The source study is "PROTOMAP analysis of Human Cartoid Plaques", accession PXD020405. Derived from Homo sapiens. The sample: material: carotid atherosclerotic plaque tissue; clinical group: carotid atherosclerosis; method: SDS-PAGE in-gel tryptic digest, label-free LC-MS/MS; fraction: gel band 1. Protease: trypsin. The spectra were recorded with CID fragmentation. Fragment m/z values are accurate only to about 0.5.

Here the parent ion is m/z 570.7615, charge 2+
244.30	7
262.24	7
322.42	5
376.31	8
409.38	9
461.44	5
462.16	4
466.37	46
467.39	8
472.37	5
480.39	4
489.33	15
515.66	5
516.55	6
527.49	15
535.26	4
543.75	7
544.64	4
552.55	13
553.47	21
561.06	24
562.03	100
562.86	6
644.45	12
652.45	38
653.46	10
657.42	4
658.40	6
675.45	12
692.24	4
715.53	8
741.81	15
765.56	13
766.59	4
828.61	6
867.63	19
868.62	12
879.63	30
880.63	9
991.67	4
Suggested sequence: C[Carbamidomethyl]TNLE[Carbamidomethyl]GSFR
Reliability: high
Could also be: n/a
Mass error: +4.8 ppm
Cleavages seen: 6 of 8
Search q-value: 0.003
Taxon: Homo sapiens
Observed mass: 1139.508 Da
Assignments:
244.30 b2-H2O
262.24 b2
322.42 y2
376.31 b3
409.38 y3
461.44 a4
466.37 y4
467.39 y4 iso1
472.37 b4-NH3
489.33 b4
562.03 precursor-H2O 2+
652.45 y5
653.46 y5 iso1
657.42 b5-H2O
658.40 b5-NH3
675.45 b5
765.56 y6
766.59 y6 iso1
879.63 y7
880.63 y7 iso1